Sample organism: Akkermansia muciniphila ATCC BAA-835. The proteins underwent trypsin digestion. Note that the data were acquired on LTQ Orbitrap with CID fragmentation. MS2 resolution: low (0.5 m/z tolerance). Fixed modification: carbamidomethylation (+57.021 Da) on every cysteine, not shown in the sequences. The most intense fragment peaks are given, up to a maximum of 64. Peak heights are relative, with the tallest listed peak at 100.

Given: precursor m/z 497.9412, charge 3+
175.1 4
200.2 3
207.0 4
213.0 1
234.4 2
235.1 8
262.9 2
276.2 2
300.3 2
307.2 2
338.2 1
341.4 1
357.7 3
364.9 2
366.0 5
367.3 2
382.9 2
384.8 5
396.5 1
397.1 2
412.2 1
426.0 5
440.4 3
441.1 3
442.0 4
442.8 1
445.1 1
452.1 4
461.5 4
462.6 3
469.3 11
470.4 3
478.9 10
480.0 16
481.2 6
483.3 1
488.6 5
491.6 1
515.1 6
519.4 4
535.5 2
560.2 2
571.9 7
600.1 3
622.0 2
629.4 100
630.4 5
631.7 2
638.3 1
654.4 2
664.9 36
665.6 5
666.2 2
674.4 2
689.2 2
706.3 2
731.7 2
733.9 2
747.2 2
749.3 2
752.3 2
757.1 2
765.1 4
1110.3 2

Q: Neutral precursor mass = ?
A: From (m/z − 1.00728) × 3 we get 1490.802 Da.

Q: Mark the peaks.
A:
y10^2+ 571.9
y11^2+ 629.4
y12^2+ 664.9
b2 235.1
b6 706.3

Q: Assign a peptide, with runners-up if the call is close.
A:
1. YADLNELLDAVKK	very strong, 99%